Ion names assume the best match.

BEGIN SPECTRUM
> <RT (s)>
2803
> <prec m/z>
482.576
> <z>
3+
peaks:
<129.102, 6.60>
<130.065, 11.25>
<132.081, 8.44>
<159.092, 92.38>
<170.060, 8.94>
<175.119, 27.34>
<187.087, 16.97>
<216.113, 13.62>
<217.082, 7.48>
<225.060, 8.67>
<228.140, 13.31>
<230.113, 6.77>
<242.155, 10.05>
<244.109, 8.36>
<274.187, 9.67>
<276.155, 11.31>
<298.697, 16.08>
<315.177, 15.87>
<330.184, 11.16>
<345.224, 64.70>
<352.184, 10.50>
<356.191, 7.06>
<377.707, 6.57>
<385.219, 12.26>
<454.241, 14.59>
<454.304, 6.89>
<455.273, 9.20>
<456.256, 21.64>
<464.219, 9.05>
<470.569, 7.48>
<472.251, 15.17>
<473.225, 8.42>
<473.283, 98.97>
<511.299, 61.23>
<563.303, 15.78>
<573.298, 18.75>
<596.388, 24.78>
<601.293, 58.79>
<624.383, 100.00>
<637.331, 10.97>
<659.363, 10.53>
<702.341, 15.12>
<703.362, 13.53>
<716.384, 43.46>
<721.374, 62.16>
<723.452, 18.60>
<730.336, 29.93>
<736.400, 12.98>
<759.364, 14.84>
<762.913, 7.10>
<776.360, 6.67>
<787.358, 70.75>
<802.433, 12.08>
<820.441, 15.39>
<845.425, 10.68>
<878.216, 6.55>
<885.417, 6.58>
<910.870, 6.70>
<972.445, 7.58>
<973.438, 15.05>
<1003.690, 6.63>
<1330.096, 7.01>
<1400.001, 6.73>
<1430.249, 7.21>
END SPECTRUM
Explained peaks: 473.283 y4; 159.092 immonium W; 787.358 b7; 345.224 y3; 601.293 b5; 716.384 y6; 730.336 b6; 175.119 y1; 456.256 y4-17; 573.298 a5; 472.251 b4; 702.341 a6; 973.438 b8; 759.364 a7; 454.241 b4-18; 216.113 int GW-28; 385.219 b3; 330.184 y5(2+); 845.425 y7; 659.363 y5; 274.187 y2; 455.273 y4-18; 244.109 int GW; 217.082 int ES
Ranking:
- RVESEEGWQAVR [confident, 99%]
Modified residues: none; Chemical formula: C61H96N20O21; Matched intensity: 53%; Cleavages seen: 9 of 11; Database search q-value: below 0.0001; Protein: Peptidase M16C associated domain-containing protein (CHLRE_01g020918v5, A0A2K3E651); Location: 815-826; Taxon: Chlamydomonas reinhardtii; Precursor neutral mass: 1444.706 Da

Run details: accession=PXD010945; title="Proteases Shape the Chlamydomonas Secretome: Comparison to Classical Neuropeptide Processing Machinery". Species: Chlamydomonas reinhardtii. Soluble secretome of mating Chlamydomonas reinhardtii gametes (plus and minus mixed) was analysed to find proteases and cleaved extracellular matrix proteins such as pherophorins. Proteins were fractionated by SDS-PAGE gel slices and identified by LC-MS/MS. Runs are replicate secretome preparations without a comparison between conditions. Digestion enzyme: trypsin. Run on Orbitrap Fusion.